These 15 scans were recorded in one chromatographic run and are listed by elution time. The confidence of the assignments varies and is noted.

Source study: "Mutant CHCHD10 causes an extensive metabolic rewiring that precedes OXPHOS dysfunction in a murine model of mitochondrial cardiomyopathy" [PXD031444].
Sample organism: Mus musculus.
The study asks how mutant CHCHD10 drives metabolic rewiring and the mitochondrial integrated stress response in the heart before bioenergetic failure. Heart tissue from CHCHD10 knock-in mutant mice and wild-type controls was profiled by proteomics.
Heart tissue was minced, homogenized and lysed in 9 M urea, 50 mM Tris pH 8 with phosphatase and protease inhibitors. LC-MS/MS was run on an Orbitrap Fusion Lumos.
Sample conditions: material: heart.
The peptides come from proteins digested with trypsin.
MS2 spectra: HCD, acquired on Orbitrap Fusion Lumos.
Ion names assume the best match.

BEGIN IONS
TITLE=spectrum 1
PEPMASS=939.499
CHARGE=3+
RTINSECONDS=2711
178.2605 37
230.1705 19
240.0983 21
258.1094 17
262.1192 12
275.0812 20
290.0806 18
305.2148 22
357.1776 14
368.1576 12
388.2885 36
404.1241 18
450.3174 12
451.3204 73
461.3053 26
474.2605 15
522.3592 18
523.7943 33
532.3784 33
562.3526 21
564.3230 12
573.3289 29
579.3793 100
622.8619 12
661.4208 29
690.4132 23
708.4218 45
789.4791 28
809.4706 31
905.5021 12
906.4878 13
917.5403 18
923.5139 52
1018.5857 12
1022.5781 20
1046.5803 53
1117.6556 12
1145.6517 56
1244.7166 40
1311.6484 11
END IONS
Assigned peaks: 451.3204 [y1 +K[TMTpro]] | 522.3592 [y2 +A] | 579.3793 [y3 +G] | 708.4218 [y4 +E] | 809.4706 [y5 +T] | 923.5139 [y6 +N] | 1022.5781 [y7 +V] | 1311.6484 [y9 +C[Carbamidomethyl]E] | 532.3784 [b2 +VK[TMTpro]] | 661.4208 [b3 +E] | 789.4791 [b4 +Q] | 917.5403 [b5 +Q] | 1046.5803 [b6 +E] | 523.7943 [b6++] | 1145.6517 [b7 +V] | 573.3289 [b7++] | 1244.7166 [b8 +V] | 622.8619 [b8++] | 562.3526 [y3-NH3] | 690.4132 [y4-H2O] | 905.5021 [y6-H2O] | 906.4878 [y6-NH3] | 564.3230 [b7-H2O++] | 1018.5857 [a6] | 1117.6556 [a7] | 240.0983 [internal EQ-H2O] | 258.1094 [internal EQ] | 262.1192 [internal FN] | 275.0812 [internal NC[Carbamidomethyl]] | 290.0806 [internal C[Carbamidomethyl]E] | 357.1776 [internal QEV] | 404.1241 [internal NC[Carbamidomethyl]E] | 305.2148 [tag ion]
First choice: VK[TMTpro]EQQEVVFNC[Carbamidomethyl]EVNTEGAK[TMTpro] [98%]
PTMs: a TMTpro tag on K2, carbamidomethylation on C11 and a TMTpro tag on K19
Bonds covered: 15 of 18
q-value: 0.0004
Protein match: Titin (Ttn, A2ASS6)
Residues: 14440-14458

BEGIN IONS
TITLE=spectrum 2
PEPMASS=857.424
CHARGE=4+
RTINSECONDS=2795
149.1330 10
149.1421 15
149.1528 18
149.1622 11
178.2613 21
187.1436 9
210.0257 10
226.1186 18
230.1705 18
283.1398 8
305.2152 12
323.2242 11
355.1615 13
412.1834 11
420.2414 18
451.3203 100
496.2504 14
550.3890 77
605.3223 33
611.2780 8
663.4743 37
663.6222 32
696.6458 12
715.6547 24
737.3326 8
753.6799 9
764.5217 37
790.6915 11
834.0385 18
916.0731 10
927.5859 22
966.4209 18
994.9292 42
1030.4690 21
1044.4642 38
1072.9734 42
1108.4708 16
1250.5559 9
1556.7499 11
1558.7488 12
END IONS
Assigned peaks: 451.3203 [y1 +K[TMTpro]] | 550.3890 [y2 +V] | 663.4743 [y3 +L] | 764.5217 [y4 +T] | 927.5859 [y5 +Y] | 420.2414 [b1 +[TMTpro]-D] | 605.3223 [b3 +GQ] | 1108.4708 [b7] | 966.4209 [b14++] | 994.9292 [b15++ +G] | 663.6222 [b15+++] | 1044.4642 [b16++ +V] | 696.6458 [b16+++] | 1072.9734 [b17++ +G] | 715.6547 [b17+++] | 790.6915 [b19+++ +PQ] | 226.1186 [internal QP] | 283.1398 [internal GQP] | 355.1615 [internal PQE] | 412.1834 [internal GPQE] | 305.2152 [tag ion]
First choice: [TMTpro]-DGQPC[Carbamidomethyl]MDHDRQTGEGVGPQEYTLVK[TMTpro] selected as M+1 [80%] / [TMTpro]-DGQPC[Carbamidomethyl]MDHDRQTGEGVGPQ[Deamidated]EYTLVK[TMTpro] [10%]
Deamidation and a 13C precursor both add about 1 Da.
Protein match: Leucine--tRNA ligase, cytoplasmic (Lars1, Q8BMJ2)
Residues: 246-270

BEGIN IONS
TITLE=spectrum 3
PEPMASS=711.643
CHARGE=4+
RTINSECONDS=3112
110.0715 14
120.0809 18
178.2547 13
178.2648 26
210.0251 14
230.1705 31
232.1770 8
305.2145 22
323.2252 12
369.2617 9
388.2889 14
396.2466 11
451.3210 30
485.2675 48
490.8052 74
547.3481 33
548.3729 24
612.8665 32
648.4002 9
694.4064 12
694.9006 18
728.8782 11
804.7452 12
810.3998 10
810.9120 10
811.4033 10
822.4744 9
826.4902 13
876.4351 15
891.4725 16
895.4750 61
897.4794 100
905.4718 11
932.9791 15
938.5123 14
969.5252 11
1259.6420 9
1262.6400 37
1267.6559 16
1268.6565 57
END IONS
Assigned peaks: 451.3210 [y1 +K[TMTpro]] | 969.5252 [y4 +C[Carbamidomethyl]W[Oxidation]R] | 485.2675 [y4++] | 728.8782 [y9++] | 369.2617 [b1++ +[TMTpro]-K[TMTpro]] | 490.8052 [b4++ +GAD] | 547.3481 [b5++ +I] | 612.8665 [b6++ +M] | 694.4064 [b7++ +Y] | 305.2145 [tag ion]
First choice: [TMTpro]-K[TMTpro]GADIMYTGTLDC[Carbamidomethyl]W[Oxidation]RK[TMTpro] [40%] / something else [60%]

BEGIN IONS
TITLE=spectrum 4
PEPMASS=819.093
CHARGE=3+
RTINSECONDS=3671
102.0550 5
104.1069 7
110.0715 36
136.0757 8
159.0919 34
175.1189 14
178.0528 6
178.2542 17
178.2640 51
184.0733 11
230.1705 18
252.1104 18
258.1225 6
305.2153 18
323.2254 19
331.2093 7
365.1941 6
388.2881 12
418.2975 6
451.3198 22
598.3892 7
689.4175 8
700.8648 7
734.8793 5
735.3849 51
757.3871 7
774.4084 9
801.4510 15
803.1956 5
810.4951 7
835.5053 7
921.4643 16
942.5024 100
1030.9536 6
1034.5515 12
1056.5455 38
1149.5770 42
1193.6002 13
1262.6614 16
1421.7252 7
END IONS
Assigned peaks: 175.1189 [y1 +R] | 331.2093 [y3 +VG] | 774.4084 [y7] | 942.5024 [y9 +PA] | 1056.5455 [y10 +N] | 1193.6002 [y11 +H] | 1421.7252 [y13 +DI] | 735.3849 [b3 +[TMTpro]-SDK[Succinyl]] | 921.4643 [b4 +W] | 1034.5515 [b5 +I] | 1149.5770 [b6 +D] | 1262.6614 [b7 +I] | 757.3871 [b9++ +HN] | 252.1104 [internal HN] | 365.1941 [internal IHN] | 102.0550 [E immonium] | 110.0715 [H immonium] | 159.0919 [W immonium] | 305.2153 [tag ion]
First choice: [TMTpro]-SDK[Succinyl]WIDIHNPATNEVVGR [90%]
PTMs: a TMTpro tag on the N-terminus and succinylation on K3
Bonds covered: 10 of 17
Protein match: Methylmalonate-semialdehyde/malonate-semialdehyde dehydrogenase [acylating], mitochondrial (Aldh6a1, Q9EQ20)
Residues: 53-70

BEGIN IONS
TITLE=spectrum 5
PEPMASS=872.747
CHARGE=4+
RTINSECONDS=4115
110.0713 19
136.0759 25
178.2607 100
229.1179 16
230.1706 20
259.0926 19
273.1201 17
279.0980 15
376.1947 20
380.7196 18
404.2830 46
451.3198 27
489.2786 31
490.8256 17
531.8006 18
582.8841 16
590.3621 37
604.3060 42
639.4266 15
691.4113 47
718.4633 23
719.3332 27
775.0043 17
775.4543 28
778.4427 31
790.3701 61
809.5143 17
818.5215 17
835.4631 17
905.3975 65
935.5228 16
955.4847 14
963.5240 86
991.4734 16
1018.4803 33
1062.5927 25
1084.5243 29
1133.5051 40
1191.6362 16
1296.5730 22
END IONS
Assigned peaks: 451.3198 [y1 +K[TMTpro]] | 955.4847 [y5] | 1084.5243 [y6 +E] | 490.8256 [b3++ +[TMTpro]-KK[TMTpro]D] | 582.8841 [b5++ +AL] | 639.4266 [b6++ +L] | 718.4633 [b8++ +SA] | 775.0043 [b9++ +L] | 818.5215 [b10++ +S] | 809.5143 [b10-H2O++] | 110.0713 [H immonium] | 136.0759 [Y immonium]
First choice: [TMTpro]-KK[TMTpro]DALLSALSIQNYHLEC[Carbamidomethyl]NETK[TMTpro] [65%] / K[TMTpro]K[TMTpro]DALLSALSIQNYHLEC[Carbamidomethyl]NETK[TMTpro] [25%]
The peaks do not settle the modification site.
Protein match: Spectrin beta chain, non-erythrocytic 1 (Sptbn1, Q62261)
Residues: 947-968

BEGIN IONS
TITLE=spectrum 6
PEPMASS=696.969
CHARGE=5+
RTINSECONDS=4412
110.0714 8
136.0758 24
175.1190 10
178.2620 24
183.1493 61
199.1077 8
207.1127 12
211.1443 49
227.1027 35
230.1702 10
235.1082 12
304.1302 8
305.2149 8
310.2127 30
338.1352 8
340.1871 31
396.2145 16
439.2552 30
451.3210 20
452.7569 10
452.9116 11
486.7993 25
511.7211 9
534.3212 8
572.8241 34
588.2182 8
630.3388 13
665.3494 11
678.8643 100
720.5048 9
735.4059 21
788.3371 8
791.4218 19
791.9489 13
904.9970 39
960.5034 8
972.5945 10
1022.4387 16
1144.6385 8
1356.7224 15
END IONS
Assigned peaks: 175.1190 [y1 +R] | 720.5048 [y3 +LK[TMTpro]] | 972.5945 [y5 +HD] | 486.7993 [y5++] | 1144.6385 [y7 +GD] | 572.8241 [y7++] | 630.3388 [y8++ +D] | 1356.7224 [y9 +P] | 678.8643 [y9++] | 452.9116 [y9+++] | 735.4059 [y10++ +L] | 791.9489 [y11++ +I] | 904.9970 [y13++ +PE] | 235.1082 [b2 +YA] | 1022.4387 [b9] | 960.5034 [y14-H2O++] | 304.1302 [b3-H2O] | 207.1127 [a2] | 183.1493 [internal PI-CO] | 199.1077 [internal EP-CO] | 211.1443 [internal PI] | 227.1027 [internal EP] | 310.2127 [internal IVP] | 340.1871 [internal PEI] | 439.2552 [internal PIVE] | 665.3494 [internal PIVEPE] | 110.0714 [H immonium] | 136.0758 [Y immonium] | 305.2149 [tag ion]
First choice: YASIC[Carbamidomethyl]QQNGIVPIVEPEILPDGDHDLK[TMTpro]R [90%]
PTMs: carbamidomethylation on C5 and a TMTpro tag on K27
Bonds covered: 11 of 27
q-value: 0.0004

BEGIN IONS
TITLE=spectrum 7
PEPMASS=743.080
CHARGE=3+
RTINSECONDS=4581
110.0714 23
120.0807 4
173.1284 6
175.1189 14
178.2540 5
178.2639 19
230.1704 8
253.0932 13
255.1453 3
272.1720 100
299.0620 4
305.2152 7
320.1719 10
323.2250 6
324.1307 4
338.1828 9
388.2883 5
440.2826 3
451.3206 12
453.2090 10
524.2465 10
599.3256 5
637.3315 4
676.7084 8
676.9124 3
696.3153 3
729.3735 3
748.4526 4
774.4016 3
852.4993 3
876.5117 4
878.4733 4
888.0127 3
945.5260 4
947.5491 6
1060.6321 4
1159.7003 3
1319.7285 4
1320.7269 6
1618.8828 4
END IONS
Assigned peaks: 175.1189 [y1 +R] | 272.1720 [y2 +P] | 852.4993 [y12++] | 888.0127 [y13++ +A] | 945.5260 [y14++ +D] | 338.1828 [b3 +SLH] | 453.2090 [b4 +D] | 524.2465 [b5 +A] | 637.3315 [b6 +L] | 255.1453 [y2-NH3] | 320.1719 [b3-H2O] | 173.1284 [a2] | 253.0932 [internal HD] | 324.1307 [internal HDA] | 748.4526 [internal TVK[TMTpro]D] | 110.0714 [H immonium] | 305.2152 [tag ion]
First choice: SLHDALC[Carbamidomethyl]VLAQTVK[TMTpro]DPR [90%]
PTMs: carbamidomethylation on C7 and a TMTpro tag on K14
Bonds covered: 6 of 16
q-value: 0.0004
Protein match: T-complex protein 1 subunit beta (Cct2, P80314)
Residues: 389-405

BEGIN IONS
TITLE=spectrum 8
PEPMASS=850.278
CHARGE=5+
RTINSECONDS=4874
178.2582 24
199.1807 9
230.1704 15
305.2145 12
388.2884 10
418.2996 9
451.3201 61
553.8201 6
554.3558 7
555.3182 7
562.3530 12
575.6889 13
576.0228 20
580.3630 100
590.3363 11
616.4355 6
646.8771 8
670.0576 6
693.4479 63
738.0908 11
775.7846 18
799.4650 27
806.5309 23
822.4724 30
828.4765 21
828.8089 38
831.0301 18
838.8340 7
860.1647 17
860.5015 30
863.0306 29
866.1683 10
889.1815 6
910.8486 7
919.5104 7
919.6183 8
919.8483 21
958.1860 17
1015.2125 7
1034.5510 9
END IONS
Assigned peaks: 451.3201 [y1 +K[TMTpro]] | 580.3630 [y2 +E] | 693.4479 [y3 +I] | 806.5309 [y4 +L] | 919.6183 [y5 +L] | 418.2996 [b1 +[TMTpro]-I] | 616.4355 [b3 +VV] | 590.3363 [b8++] | 646.8771 [b9++ +L] | 863.0306 [b10++ +K[TMTpro]] | 575.6889 [b10+++] | 670.0576 [b13+++ +PGE] | 738.0908 [b15+++ +FG] | 775.7846 [b16+++ +L] | 799.4650 [b17+++ +A] | 828.4765 [b18+++ +S] | 866.1683 [b19+++ +I] | 919.5104 [b20+++ +C[Carbamidomethyl]] | 562.3530 [y2-H2O] | 305.2145 [tag ion] | 576.0228 [b10+++ isotope] | 828.8089 [b18+++ isotope] | 919.8483 [b20+++ isotope]
First choice: [TMTpro]-IVVHM[Oxidation]AHALK[TMTpro]PGEFGLASIC[Carbamidomethyl]N[Deamidated]GGGGASALLIEK[TMTpro] [85%] / something else [15%]
PTMs: a TMTpro tag on the N-terminus, oxidation on M5, a TMTpro tag on K10, carbamidomethylation on C20, deamidation on N21 and a TMTpro tag on K33
Bonds covered: 17 of 32
Protein match: Acetyl-CoA acetyltransferase, mitochondrial (Acat1, Q8QZT1)
Residues: 391-423

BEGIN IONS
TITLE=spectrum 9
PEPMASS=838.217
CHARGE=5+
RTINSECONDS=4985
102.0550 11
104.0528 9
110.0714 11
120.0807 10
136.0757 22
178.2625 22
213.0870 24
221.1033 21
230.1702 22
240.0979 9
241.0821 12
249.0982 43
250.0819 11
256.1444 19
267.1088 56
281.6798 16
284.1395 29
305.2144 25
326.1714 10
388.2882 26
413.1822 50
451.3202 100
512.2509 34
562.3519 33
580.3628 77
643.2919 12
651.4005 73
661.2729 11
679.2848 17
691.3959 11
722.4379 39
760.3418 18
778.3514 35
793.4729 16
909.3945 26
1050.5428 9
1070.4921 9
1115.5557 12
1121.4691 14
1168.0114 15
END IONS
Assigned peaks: 451.3202 [y1 +K[TMTpro]] | 580.3628 [y2 +E] | 651.4005 [y3 +A] | 722.4379 [y4 +A] | 793.4729 [y5 +A] | 267.1088 [b2 +EH] | 679.2848 [b5 +PWE] | 778.3514 [b6 +V] | 909.3945 [b7 +M] | 1121.4691 [b9 +PD] | 562.3519 [y2-H2O] | 281.6798 [y2-H2O++] | 249.0982 [b2-H2O] | 661.2729 [b5-H2O] | 760.3418 [b6-H2O] | 102.0550 [a1] | 213.0870 [internal PD] | 256.1444 [internal PW-CO] | 284.1395 [internal PW] | 326.1714 [internal PDL] | 413.1822 [internal PWE] | 512.2509 [internal PWEV] | 643.2919 [internal PWEVM] | 691.3959 [internal EK[TMTpro]E] | 104.0528 [M immonium] | 110.0714 [H immonium] | 120.0807 [F immonium] | 136.0757 [Y immonium] | 305.2144 [tag ion]
First choice: EHPWEVMPDLYFYRDPEEIEK[TMTpro]EEQAAAEK[TMTpro] [90%]
PTMs: a TMTpro tag on K21 and a TMTpro tag on K29
Bonds covered: 10 of 28
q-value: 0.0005
Protein match: Small ribosomal subunit protein uS2 (Rpsa, P14206)
Residues: 192-220

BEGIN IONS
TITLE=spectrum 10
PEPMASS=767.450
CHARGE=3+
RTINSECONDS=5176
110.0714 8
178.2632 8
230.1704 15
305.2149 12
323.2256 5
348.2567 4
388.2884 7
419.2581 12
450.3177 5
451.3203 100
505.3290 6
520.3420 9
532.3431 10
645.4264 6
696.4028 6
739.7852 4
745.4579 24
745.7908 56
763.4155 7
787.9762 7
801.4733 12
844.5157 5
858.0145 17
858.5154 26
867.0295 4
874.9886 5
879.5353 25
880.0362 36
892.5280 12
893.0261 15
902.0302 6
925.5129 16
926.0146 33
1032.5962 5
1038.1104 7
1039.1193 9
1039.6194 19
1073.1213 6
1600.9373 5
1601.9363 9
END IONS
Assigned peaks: 451.3203 [y1 +K[TMTpro]] | 419.2581 [b1 +[TMTpro]-N] | 532.3431 [b2 +I] | 645.4264 [b3 +L] | 696.4028 [b10++] | 305.2149 [tag ion]
First choice: [TMTpro]-NILGGTVFREAIIC[Carbamidomethyl]K[TMTpro] selected as M+1 [45%] / something else [55%]

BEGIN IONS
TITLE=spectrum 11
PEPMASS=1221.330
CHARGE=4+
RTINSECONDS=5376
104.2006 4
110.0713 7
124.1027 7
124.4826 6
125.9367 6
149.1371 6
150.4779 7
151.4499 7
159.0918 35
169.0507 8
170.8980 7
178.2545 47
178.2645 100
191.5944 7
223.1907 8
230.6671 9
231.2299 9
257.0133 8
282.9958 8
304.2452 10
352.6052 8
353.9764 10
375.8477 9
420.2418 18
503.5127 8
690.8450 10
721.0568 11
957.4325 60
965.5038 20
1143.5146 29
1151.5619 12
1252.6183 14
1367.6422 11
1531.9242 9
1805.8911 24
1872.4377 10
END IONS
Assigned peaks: 965.5038 [y9] | 1151.5619 [y11 +AD] | 1252.6183 [y12 +T] | 1367.6422 [y13 +D] | 1805.8911 [y17] | 420.2418 [b1 +[TMTpro]-D] | 957.4325 [b5] | 1143.5146 [b6 +W] | 110.0713 [H immonium] | 159.0918 [W immonium]
First choice: [TMTpro]-DFC[Carbamidomethyl]TEWPAALDSDEK[TMTpro]C[Carbamidomethyl]EEHFPVEIDTADYVSSGPSIR selected as M+1 [60%] / something else [40%]

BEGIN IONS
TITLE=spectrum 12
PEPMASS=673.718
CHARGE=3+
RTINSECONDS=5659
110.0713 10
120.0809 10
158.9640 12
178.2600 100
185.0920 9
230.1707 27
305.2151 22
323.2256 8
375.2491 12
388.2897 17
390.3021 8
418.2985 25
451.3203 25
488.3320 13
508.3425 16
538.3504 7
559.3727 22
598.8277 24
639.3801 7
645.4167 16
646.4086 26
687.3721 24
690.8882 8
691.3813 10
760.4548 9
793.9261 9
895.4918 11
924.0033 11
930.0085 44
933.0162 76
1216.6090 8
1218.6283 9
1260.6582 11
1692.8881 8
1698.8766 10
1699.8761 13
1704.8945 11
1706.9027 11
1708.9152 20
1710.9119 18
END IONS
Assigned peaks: 451.3203 [y1 +K[TMTpro]] | 508.3425 [y2 +G] | 639.3801 [y3 +M] | 1260.6582 [y9] | 687.3721 [y10++ +I] | 418.2985 [b1 +[TMTpro]-I] | 646.4086 [b3 +LD] | 390.3021 [a1] | 305.2151 [tag ion]
First choice: [TMTpro]-ILDISNVDLAMGK[TMTpro], carrying a sodium ion in place of a proton (+21.982 Da) at an undetermined site [90%]
Protein match: Mitochondrial import inner membrane translocase subunit TIM44 (Timm44, O35857)
Residues: 369-381

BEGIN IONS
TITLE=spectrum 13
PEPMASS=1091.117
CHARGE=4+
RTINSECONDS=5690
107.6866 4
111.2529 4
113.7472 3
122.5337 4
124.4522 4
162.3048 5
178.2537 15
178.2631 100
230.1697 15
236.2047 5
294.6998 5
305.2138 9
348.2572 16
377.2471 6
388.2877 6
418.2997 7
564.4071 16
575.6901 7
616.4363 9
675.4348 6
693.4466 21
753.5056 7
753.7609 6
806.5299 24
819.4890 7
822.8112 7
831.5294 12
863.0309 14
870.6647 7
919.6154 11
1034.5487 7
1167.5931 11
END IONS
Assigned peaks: 564.4071 [y2 +K[TMTpro]L] | 693.4466 [y3 +E] | 806.5299 [y4 +I] | 919.6154 [y5 +L] | 418.2997 [b1 +[TMTpro]-I] | 616.4363 [b3 +VV] | 753.5056 [b4 +H] | 377.2471 [b4++] | 863.0309 [b10++] | 575.6901 [b10+++] | 675.4348 [y3-H2O] | 305.2138 [tag ion]
First choice: [TMTpro]-IVVHM[Oxidation]AHALK[TMTpro]PGEFGLASIC[Carbamidomethyl]N[Deamidated]GGGGASALLIEK[TMTpro]L selected as M+1 [55%] / something else [45%]

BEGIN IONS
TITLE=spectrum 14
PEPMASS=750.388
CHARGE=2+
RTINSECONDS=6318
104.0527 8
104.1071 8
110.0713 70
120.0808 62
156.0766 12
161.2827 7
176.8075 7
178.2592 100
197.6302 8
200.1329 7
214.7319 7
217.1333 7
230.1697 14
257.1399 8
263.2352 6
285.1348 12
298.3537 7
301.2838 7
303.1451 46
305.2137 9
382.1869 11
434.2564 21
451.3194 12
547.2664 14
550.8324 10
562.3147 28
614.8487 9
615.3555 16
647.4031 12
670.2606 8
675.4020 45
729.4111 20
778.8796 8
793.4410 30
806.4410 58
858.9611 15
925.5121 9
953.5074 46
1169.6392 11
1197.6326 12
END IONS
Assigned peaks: 303.1451 [y2 +HF] | 547.2664 [y4 +PF] | 434.2564 [b1 +[TMTpro]-E] | 562.3147 [b2 +Q] | 675.4020 [b3 +L] | 806.4410 [b4 +M] | 953.5074 [b5 +F] | 1197.6326 [b7 +PF] | 285.1348 [y2-H2O] | 647.4031 [a3] | 925.5121 [a5] | 1169.6392 [a7] | 382.1869 [internal PFH] | 104.0527 [M immonium] | 110.0713 [H immonium] | 120.0808 [F immonium] | 305.2137 [tag ion]
First choice: [TMTpro]-EQLMFPFHF [99%]
PTMs: a TMTpro tag on the N-terminus
Bonds covered: 6 of 8
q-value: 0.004
Protein match: Small ribosomal subunit protein uS9m (Mrps9, Q9D7N3)
Residues: 305-313
Cleavage: one end was not made by the enzyme

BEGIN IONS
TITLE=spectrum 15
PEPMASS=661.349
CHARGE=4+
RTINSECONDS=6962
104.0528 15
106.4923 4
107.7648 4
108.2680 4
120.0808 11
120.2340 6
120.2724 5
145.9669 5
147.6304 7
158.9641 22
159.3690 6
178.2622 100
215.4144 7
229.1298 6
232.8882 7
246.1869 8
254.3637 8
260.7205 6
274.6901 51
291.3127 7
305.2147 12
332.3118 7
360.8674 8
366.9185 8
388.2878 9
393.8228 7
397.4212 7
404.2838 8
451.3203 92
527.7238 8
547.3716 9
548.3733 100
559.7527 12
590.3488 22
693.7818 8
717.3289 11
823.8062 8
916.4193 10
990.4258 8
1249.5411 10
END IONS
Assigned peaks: 451.3203 [y1 +K[TMTpro]] | 548.3733 [y2 +P] | 274.6901 [y2++] | 717.3289 [b7] | 916.4193 [b9 +AQ] | 1249.5411 [b12 +MAM] | 104.0528 [M immonium] | 120.0808 [F immonium] | 305.2147 [tag ion]
First choice: VAMQDATAQMAMLQFISSGLPK[TMTpro] [60%] / something else [40%]